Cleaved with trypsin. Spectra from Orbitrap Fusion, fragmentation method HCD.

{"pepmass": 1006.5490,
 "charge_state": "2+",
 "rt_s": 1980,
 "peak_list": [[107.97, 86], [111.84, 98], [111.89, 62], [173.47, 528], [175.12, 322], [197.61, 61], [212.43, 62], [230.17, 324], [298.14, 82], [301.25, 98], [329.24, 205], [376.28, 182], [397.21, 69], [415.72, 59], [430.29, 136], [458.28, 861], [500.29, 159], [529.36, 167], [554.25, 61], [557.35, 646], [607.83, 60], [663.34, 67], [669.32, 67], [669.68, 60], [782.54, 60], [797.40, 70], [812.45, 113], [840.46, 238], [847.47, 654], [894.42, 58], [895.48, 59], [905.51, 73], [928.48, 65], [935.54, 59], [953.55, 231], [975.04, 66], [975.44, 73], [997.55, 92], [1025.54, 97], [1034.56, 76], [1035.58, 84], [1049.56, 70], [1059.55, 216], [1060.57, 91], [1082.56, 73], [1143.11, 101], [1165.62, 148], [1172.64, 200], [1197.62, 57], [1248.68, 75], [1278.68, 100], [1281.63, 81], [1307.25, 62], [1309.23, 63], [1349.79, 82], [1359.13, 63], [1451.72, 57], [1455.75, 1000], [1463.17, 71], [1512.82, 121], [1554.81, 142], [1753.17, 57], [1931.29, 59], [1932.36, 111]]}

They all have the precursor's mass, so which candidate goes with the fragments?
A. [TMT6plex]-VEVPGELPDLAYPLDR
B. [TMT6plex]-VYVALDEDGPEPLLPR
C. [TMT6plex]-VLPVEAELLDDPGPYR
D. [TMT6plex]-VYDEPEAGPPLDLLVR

Option A. Compare the matched b and y ions: 14 for A, 2 for B, 2 for C and 2 for D.

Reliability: confident
Interpreted peaks:
y1	175.12
whole tag	230.17
a1	301.25
b1	329.24
internal PGEL	397.21
a2	430.29
b2	458.28
y4	500.29
a3	529.36
b3	557.35
b6	840.46
y7	847.47
b7-H2O	935.54
b7	953.55
precursor-H2O^2+	997.55
y9	1059.55
b9	1165.62
y10	1172.64
y13	1455.75
b12	1512.82
y14	1554.81